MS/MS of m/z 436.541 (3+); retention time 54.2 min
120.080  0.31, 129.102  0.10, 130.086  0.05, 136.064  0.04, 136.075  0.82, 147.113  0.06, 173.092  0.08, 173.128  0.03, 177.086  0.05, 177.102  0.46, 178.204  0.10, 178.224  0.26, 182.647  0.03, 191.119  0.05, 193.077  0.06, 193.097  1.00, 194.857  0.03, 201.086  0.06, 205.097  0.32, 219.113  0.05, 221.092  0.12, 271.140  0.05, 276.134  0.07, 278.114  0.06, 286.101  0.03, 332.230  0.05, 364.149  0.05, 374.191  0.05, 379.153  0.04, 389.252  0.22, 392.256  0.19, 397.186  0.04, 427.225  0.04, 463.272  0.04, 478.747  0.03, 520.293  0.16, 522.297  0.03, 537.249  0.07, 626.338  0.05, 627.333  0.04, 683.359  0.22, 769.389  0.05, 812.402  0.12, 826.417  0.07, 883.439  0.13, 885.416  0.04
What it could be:
1) GYGFAEYMK[GG]K [almost certain, 99%]
Modifications: a diglycine remnant of ubiquitin on K9 | Elemental formula: C60H86N14O17S | Matched intensity: 76% | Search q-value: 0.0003 | Protein match: Ribonucleoprotein PTB-binding 1 (RAVER1, Q8IY67) | Residues: 174-183 | Taxon: Homo sapiens | Observed mass: 1306.601 Da | Order taken from the database: G1-Y2
Matched peaks:
120.080  0.31 "imm F", 129.102  0.10 "y1-H2O", 130.086  0.05 "y1-NH3", 136.064  0.04 "n/a", 136.075  0.82 "imm Y", 147.113  0.06 "y1", 173.092  0.08 "internal AE-CO", 173.128  0.03 "n/a", 177.086  0.05 "n/a", 177.102  0.46 "internal GF-CO", 178.204  0.10 "n/a", 178.224  0.26 "n/a", 182.647  0.03 "n/a", 191.119  0.05 "internal FA-CO", 193.077  0.06 "n/a", 193.097  1.00 "a2", 194.857  0.03 "n/a", 201.086  0.06 "internal AE", 205.097  0.32 "internal GF", 219.113  0.05 "internal FA", 221.092  0.12 "b2", 271.140  0.05 "n/a", 276.134  0.07 "internal GFA", 278.114  0.06 "b3", 286.101  0.03 "n/a", 332.230  0.05 "n/a", 364.149  0.05 "internal AEY", 374.191  0.05 "n/a", 379.153  0.04 "n/a", 389.252  0.22 "y2", 392.256  0.19 "n/a", 397.186  0.04 "n/a", 427.225  0.04 "n/a", 463.272  0.04 "n/a", 478.747  0.03 "n/a", 520.293  0.16 "y3", 522.297  0.03 "n/a", 537.249  0.07 "internal YMK[GG]", 626.338  0.05 "n/a", 627.333  0.04 "n/a", 683.359  0.22 "y4", 769.389  0.05 "n/a", 812.402  0.12 "y5", 826.417  0.07 "n/a", 883.439  0.13 "y6", 885.416  0.04 "n/a"

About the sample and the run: Sample source (organism): Homo sapiens. Recorded for this sample: strain: HEK293T; material: cells; genotype: mysterin RING finger mutant (H4014N) overexpression; extract: K-ε-GG ubiquitin remnant peptide enrichment. The protease used was trypsin. The spectra come from Orbitrap Fusion Lumos, and fragmentation was by HCD.